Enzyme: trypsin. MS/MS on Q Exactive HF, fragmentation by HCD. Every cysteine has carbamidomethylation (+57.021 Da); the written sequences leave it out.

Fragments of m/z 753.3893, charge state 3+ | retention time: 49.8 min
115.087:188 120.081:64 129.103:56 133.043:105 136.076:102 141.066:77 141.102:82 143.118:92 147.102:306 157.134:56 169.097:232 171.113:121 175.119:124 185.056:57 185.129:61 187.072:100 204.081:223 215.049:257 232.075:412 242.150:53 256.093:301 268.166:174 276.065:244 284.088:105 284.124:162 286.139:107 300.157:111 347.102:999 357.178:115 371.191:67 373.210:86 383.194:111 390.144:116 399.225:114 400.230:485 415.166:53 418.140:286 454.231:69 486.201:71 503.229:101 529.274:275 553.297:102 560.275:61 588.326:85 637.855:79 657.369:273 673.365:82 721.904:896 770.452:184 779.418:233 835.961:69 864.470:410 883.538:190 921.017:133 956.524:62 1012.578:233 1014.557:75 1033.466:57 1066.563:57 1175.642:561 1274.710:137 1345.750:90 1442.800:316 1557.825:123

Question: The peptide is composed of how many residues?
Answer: Residues: 20.

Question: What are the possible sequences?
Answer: ACDALGLDPAVYELLKEPQR
ID confidence: confident
Lower-ranked matches: none

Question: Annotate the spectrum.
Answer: 133.043 is imm(C(cam)) | 136.076 is imm(Y) | 141.102 is internal PA-CO | 143.118 is internal LG-CO | 157.134 is internal AL-CO | 169.097 is internal PA | 171.113 is internal LG | 175.119 is y1 | 185.129 is internal AL | 187.072 is internal DA | 204.081 is a2 | 232.075 is b2 | 242.150 is internal ALG | 268.166 is internal PAV | 276.065 is internal CD | 284.124 is internal DPA | 286.139 is internal GLD | 300.157 is internal DAL | 347.102 is b3 | 357.178 is internal DALG | 383.194 is internal GLDP | 390.144 is a4 | 399.225 is internal LGLD | 400.230 is y3 | 418.140 is b4 | 529.274 is y4 | 560.275 is internal PAVYE | 588.326 is y9^2+ | 637.855 is y10^2+ | 657.369 is y5 | 721.904 is y12^2+ | 770.452 is y6 | 779.418 is y13^2+ | 835.961 is y14^2+ | 864.470 is y15^2+ | 883.538 is y7 | 921.017 is y16^2+ | 956.524 is y17^2+ | 1012.578 is y8 | 1175.642 is y9 | 1274.710 is y10 | 1345.750 is y11 | 1442.800 is y12 | 1557.825 is y13